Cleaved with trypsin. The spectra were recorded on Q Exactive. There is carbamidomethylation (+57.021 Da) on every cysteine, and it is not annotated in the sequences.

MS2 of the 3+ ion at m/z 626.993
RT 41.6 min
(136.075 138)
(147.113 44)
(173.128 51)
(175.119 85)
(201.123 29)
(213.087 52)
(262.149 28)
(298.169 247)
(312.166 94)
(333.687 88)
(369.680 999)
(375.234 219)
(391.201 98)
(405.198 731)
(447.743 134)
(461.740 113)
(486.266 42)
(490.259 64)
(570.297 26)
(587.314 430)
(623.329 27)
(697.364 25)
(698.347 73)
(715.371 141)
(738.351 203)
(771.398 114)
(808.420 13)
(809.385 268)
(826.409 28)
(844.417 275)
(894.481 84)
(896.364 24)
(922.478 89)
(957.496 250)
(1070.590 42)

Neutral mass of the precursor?
1877.957 Da, found by subtracting 1.00728 from the m/z and multiplying the difference by 3.

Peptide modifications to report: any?
No, there is none to report.

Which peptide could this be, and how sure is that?
LRESHDAILEQPDISR - 0.99

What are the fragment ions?
173.128: int IS-CO; 175.119: y1; 201.123: int IS; 213.087: int PD; 262.149: y2; 312.166: b5^2; 369.680: b6^2; 375.234: y3; 405.198: b7^2; 461.740: b8^2; 486.266: b4; 490.259: y4; 587.314: y5; 623.329: b5; 697.364: y12^2; 698.347: y6-NH3; 715.371: y6; 738.351: b6; 809.385: b7; 826.409: y7-H2O; 844.417: y7; 894.481: a8; 922.478: b8; 957.496: y8; 1070.590: y9

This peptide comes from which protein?
SPX domain-containing membrane protein At1g63010 (At1g63010, Q2V4F9), residues 80 to 95; the same sequence is also encoded elsewhere (other genes: 4).